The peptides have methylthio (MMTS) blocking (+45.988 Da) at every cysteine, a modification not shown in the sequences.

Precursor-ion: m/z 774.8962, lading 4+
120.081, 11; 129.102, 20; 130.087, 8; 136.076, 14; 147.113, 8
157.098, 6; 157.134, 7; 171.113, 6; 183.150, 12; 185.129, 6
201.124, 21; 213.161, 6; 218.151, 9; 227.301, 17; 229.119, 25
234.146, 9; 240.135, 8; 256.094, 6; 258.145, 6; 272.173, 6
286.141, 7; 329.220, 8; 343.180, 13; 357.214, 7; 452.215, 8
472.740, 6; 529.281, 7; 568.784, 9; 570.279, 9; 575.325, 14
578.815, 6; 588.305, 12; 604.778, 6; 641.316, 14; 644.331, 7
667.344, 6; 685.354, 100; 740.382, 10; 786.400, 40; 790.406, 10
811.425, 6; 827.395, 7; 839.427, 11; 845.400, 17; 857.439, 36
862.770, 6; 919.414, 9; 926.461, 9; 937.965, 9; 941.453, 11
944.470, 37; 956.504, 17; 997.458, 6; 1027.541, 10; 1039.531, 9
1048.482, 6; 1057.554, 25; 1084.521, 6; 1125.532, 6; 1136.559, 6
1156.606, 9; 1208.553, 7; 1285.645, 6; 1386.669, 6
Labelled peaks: {"147.11": "y1", "234.15": "y2", "588.31": "y6", "685.35": "y7", "343.18": "y7 2+", "786.40": "y8", "857.44": "y9", "956.50": "y10", "1027.54": "y11", "1386.67": "y14", "201.12": "b2", "258.15": "b3", "357.21": "b4", "644.33": "b7", "845.40": "b10", "944.47": "b11", "1057.55": "b12", "129.10": "y1-H2O", "130.09": "y1-NH3", "286.14": "y6-NH3 2+", "667.34": "y7-H2O", "839.43": "y9-H2O", "790.41": "y16-NH3 2+", "240.14": "b3-H2O", "827.40": "b10-H2O", "926.46": "b11-H2O", "329.22": "a4", "157.10": "int. GV", "171.11": "int. AV", "213.16": "int. VI", "229.12": "int. VE", "452.22": "int. PPAAD", "570.28": "int. PITEE", "641.32": "int. PITEEA"}
Top hit: ISGVSAEGSGVIVEGSAPITEEAVATPPAADSK (99%)
PTMs: none; Molecular formula: C132H218N34O51; Precursor mass error: +1.5 ppm; Backbone bonds with an ion: 16 of 32

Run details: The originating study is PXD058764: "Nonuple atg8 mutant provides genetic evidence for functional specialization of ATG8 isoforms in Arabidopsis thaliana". Sample source (organism): Arabidopsis thaliana. Experimental condition: strain: Col-0; material: seedlings, 7-day-old; extract: streptavidin pull-down of biotinylated proteins, on-bead trypsin digest. Proteins were digested with trypsin. Spectra were recorded on Orbitrap Exploris 480 using HCD fragmentation.